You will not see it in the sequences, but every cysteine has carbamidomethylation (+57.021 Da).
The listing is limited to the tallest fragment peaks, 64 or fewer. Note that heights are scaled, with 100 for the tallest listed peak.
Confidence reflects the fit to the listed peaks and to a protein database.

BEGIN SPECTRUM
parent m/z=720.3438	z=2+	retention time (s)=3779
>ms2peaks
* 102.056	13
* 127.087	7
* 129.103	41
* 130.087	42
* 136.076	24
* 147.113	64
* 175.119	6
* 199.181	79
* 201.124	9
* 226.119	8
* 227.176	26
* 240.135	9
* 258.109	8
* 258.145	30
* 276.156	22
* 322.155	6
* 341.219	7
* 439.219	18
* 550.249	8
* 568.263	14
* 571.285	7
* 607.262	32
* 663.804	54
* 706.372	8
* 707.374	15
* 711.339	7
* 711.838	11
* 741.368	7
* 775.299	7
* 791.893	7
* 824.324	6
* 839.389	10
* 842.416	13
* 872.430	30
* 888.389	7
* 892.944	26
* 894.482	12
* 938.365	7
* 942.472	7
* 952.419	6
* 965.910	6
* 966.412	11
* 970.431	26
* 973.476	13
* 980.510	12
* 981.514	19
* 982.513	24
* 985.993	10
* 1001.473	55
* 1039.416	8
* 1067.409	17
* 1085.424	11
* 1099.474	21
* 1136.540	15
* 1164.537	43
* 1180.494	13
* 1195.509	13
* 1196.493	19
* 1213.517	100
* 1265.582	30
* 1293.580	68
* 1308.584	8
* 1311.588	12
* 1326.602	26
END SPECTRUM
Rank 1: ILNEMRDQ[Deamidated]YEK, probability 0.90
Molecular formula: C61H98N16O22S | Monoisotopic mass: 1438.6762 Da | Cleavages seen: 9 of 10 | Order taken from the database: R6-D7
Matched peaks: imm E at 102.06, y1-H2O at 129.10, y1-NH3 at 130.09, imm Y at 136.08, y1 at 147.11, a2 at 199.18, b2 at 227.18, y2-H2O at 258.15, y2 at 276.16, b3 at 341.22, y3 at 439.22, y4-H2O at 550.25, y4 at 568.26, y9^2 at 607.26, y10^2 at 663.80, parent-H2O^2 at 711.34, parent-NH3^2 at 711.84, y6 at 839.39, b7 at 872.43, y7-H2O at 952.42, y7 at 970.43, a8 at 973.48, b8 at 1001.47, y8 at 1099.47, a9 at 1136.54, b9 at 1164.54, y9-H2O at 1195.51, y9-NH3 at 1196.49, y9 at 1213.52, a10 at 1265.58, b10 at 1293.58, y10-H2O at 1308.58, y10 at 1326.60

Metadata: The sample was obtained from Homo sapiens. Sample details: material: stimulated saliva; extract: LysC and trypsin digest; method: nano-LC C18 reversed phase, Q Exactive HF, top12 DDA HCD. For digestion, trypsin was used. The peptide ions were fragmented by HCD.